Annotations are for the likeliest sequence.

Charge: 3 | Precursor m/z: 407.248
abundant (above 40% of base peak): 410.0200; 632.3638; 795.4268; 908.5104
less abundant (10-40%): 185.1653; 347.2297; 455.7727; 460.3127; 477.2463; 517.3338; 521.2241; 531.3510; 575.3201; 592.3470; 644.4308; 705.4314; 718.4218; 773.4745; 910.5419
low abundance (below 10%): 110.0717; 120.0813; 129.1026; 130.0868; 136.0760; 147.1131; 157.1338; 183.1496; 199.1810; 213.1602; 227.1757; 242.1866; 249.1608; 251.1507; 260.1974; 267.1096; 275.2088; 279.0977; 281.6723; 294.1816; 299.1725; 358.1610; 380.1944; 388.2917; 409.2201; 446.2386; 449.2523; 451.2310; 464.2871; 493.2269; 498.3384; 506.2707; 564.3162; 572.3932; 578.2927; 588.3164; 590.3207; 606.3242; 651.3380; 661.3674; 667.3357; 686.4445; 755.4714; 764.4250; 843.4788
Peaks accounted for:
- y1-H2O, 129.1026
- y1-NH3, 130.0868
- imm Y, 136.0760
- y1, 147.1131
- a2, 185.1653
- b2, 213.1602
- y2, 275.2088
- internal-DEI, 358.1610
- y3, 388.2917
- y4, 517.3338
- internal-LYDE, 521.2241
- y5, 632.3638
- y6, 795.4268
- y7, 908.5104
Peptide call: VLVLYDEIKK
Conf.: favoured, 65%
Alternative assignments: VLVLYDELKK, outside chance, 35%
These differ only by I and L, which have the same mass.
Precursor neutral mass: 1218.722 Da

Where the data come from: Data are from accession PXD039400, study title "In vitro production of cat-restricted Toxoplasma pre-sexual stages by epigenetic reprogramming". The study's record names Homo sapiens and Toxoplasma gondii RH. The sample: strain: RH AP2XII-1 mAID / AP2XI-2 mAID; material: infected human foreskin fibroblast cells; genotype: AP2XII-1 and AP2XI-2 conditional double knockdown (auxin-inducible degron); treatment: indole-3-acetic acid (AP2 depletion); time: 48 h; medium: DMEM with 10% fetal bovine serum. Proteins were subjected to digestion with trypsin. Acquisition was done on Q Exactive HF.